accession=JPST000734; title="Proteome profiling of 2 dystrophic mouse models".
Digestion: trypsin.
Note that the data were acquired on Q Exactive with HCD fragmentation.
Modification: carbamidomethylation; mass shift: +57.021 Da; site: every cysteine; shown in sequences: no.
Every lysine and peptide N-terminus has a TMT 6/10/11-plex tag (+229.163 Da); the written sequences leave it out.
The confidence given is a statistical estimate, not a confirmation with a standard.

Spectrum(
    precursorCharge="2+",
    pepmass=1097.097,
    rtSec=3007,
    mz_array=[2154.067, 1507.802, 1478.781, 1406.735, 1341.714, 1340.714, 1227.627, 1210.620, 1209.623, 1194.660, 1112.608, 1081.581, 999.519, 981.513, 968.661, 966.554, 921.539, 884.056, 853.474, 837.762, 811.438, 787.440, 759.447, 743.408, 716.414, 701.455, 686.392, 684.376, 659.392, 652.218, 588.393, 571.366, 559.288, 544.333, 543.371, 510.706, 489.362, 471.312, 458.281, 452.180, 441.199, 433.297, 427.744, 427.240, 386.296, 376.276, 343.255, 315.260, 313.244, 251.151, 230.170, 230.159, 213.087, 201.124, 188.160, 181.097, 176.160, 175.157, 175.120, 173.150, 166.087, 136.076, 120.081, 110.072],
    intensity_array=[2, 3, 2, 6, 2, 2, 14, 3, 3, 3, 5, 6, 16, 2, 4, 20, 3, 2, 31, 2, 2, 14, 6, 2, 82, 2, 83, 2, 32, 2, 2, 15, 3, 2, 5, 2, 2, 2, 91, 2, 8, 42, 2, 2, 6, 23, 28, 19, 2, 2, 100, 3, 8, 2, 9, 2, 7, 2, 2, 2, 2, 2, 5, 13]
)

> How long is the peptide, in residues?
16 amino acid residues.

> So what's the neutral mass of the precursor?
2192.179 Da [(m/z − 1.00728) × 2].

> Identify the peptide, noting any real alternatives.
LDIDTPDIDIHGPEGK
Conf.: very strong, 99%

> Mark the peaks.
imm(H) at 110.072; PD internal at 213.087; intact tag at 230.170; IH internal at 251.151; a1 at 315.260; b1 at 343.255; y1 at 376.276; y2 at 433.297; PDID internal at 441.199; b2 at 458.281; a3 at 543.371; y3-H2O at 544.333; b3 at 571.366; y4 at 659.392; b4 at 686.392; y5 at 716.414; a5 at 759.447; b5 at 787.440; y6 at 853.474; y7 at 966.554; b7-H2O at 981.513; b7 at 999.519; y8 at 1081.581; b8 at 1112.608; y9 at 1194.660; b9-H2O at 1209.623; b9-H2O iso1 at 1210.620; b9 at 1227.627; b10 at 1340.714; b10 iso1 at 1341.714; y12 at 1507.802

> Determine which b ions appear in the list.
b1, b2, b3, b4, b5, b7, b8, b9 and b10.

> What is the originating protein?
AHNAK nucleoprotein (Ahnak, E9Q616), residues 4338 to 4353.

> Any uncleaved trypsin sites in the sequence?
No.

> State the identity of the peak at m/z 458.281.
m/z 458.281 is labelled b2, which refers to the first 2 residues (LD), charge 1+.